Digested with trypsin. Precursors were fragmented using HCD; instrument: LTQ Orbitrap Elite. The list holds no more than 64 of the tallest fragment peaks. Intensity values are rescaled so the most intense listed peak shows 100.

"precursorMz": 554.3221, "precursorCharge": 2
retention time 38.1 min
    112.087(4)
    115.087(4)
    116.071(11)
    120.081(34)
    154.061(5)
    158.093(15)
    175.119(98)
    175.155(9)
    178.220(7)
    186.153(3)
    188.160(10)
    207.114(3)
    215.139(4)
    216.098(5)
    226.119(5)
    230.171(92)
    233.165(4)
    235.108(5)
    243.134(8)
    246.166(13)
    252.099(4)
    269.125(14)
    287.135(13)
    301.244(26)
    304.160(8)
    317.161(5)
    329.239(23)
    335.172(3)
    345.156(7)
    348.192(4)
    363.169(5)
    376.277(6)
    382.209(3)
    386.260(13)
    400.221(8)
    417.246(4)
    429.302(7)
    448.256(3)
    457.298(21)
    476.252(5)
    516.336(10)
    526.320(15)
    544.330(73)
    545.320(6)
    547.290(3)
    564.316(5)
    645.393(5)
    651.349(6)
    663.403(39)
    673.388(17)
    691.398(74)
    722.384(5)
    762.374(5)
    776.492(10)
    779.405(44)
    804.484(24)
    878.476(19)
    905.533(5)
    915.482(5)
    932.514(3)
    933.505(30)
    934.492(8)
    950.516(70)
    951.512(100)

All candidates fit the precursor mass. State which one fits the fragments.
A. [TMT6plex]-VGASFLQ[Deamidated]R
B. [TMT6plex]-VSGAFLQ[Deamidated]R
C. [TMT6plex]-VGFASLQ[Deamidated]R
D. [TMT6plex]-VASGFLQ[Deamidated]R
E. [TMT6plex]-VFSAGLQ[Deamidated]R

A, namely [TMT6plex]-VGASFLQ[Deamidated]R. Per candidate, the matched b and y ions number 13 for A, 9 for B, 9 for C, 9 for D and 7 for E.

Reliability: 99%
Matched peaks: 112.09 = imm. R-NH3, 120.08 = imm. F, 158.09 = y1-NH3, 175.12 = y1, 207.11 = internal SF-CO, 215.14 = internal LQ[Deamidated]-CO, 216.10 = internal GAS, 230.17 = intact tag, 235.11 = internal SF, 243.13 = internal LQ[Deamidated], 287.14 = y2-NH3, 301.24 = a1, 304.16 = y2, 329.24 = b1, 348.19 = internal SFL, 363.17 = internal GASF, 386.26 = b2, 400.22 = y3-NH3, 417.25 = y3, 429.30 = a3, 457.30 = b3, 516.34 = a4, 526.32 = b4-H2O, 544.33 = b4, 545.32 = parent-H2O^2, 547.29 = y4-NH3, 564.32 = y4, 651.35 = y5, 663.40 = a5, 673.39 = b5-H2O, 691.40 = b5, 722.38 = y6, 762.37 = y7-NH3, 776.49 = a6, 779.41 = y7, 804.48 = b6